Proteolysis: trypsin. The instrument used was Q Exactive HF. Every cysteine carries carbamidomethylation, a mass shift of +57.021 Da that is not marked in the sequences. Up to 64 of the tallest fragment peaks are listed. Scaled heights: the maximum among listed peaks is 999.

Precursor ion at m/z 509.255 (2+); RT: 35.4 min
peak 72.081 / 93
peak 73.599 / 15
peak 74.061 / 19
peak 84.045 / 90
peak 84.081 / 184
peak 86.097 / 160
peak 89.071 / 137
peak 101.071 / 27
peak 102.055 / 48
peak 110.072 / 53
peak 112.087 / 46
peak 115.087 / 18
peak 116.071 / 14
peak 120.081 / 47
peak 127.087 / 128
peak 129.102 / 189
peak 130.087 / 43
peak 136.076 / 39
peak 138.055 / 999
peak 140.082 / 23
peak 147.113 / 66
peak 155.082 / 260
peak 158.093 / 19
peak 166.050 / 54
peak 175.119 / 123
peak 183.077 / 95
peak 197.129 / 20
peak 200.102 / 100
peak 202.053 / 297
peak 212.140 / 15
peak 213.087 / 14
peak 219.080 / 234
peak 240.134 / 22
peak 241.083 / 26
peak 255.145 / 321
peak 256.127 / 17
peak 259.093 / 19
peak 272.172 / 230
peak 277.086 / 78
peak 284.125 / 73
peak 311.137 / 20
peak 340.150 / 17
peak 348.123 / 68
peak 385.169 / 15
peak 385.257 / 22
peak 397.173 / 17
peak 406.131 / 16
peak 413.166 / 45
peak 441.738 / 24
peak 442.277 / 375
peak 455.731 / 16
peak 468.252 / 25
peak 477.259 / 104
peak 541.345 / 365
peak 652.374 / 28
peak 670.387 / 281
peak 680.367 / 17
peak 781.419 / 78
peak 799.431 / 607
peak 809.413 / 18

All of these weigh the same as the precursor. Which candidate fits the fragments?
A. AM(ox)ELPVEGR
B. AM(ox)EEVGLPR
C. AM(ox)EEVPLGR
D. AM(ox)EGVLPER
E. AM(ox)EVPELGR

B

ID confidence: high, 99%
Annotation: Imm-V (72.081); Imm-E-H2O (84.045); Imm-L/I (86.097); Imm-E (102.055); Imm-R-NH3 (112.087); b2-CH4SO (155.082); y1-NH3 (158.093); y1 (175.119); b2 (219.080); EE-H2O internal (241.083); y2-NH3 (255.145); EE internal (259.093); y2 (272.172); M(ox)E internal (277.086); b3-CH4SO (284.125); b3 (348.123); y3 (385.257); M(ox)EE internal (406.131); b4-CH4SO (413.166); y4 (442.277); p-CH4SO²⁺ (477.259); y5 (541.345); y6-H2O (652.374); y6 (670.387); y7-H2O (781.419); y7 (799.431)